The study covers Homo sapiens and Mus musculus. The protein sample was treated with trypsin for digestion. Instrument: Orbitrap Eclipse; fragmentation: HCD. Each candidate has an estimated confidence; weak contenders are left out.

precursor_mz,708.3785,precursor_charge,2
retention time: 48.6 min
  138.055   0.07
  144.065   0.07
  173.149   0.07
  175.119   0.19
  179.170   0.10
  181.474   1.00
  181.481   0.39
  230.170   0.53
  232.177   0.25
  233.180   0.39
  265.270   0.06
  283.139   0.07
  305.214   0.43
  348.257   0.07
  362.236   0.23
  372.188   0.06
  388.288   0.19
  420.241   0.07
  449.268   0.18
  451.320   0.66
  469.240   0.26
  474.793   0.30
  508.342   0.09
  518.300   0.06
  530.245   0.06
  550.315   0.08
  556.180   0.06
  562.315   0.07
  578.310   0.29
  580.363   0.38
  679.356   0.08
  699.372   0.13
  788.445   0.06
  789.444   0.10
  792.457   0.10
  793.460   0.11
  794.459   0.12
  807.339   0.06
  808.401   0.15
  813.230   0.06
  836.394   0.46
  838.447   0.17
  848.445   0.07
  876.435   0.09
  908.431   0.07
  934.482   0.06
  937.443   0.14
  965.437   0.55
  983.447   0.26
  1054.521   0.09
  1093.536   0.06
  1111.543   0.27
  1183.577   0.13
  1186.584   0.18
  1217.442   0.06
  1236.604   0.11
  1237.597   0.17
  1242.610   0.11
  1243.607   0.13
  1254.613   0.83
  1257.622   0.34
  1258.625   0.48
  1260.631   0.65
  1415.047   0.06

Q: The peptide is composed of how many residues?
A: A total of 7 residues.

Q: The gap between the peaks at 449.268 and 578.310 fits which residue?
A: The distance between the peaks is 129.042, which fits the residue mass of glutamate (E), 129.043.

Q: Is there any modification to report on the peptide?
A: Yes - a TMTpro tag on the N-terminus and a TMTpro tag on K7.

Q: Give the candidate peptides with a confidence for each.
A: (+304.21)-GSEEEEK(+304.21), probability 90%

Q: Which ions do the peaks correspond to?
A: 305.214 [tag ion], 362.236 [b1], 449.268 [b2], 451.320 [y1], 550.315 [a3], 578.310 [b3], 580.363 [y2], 699.372 [p-H2O 2+], 808.401 [a5], 836.394 [b5], 838.447 [y4], 937.443 [a6], 965.437 [b6], 1054.521 [y6]

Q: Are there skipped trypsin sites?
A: No missed cleavages.

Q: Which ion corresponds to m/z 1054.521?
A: m/z 1054.521, ion y6, the last 6 residues (SEEEEK), charge 1+.

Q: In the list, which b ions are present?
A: b1, b2, b3, b5 and b6.

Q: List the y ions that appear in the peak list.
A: y1, y2, y4 and y6.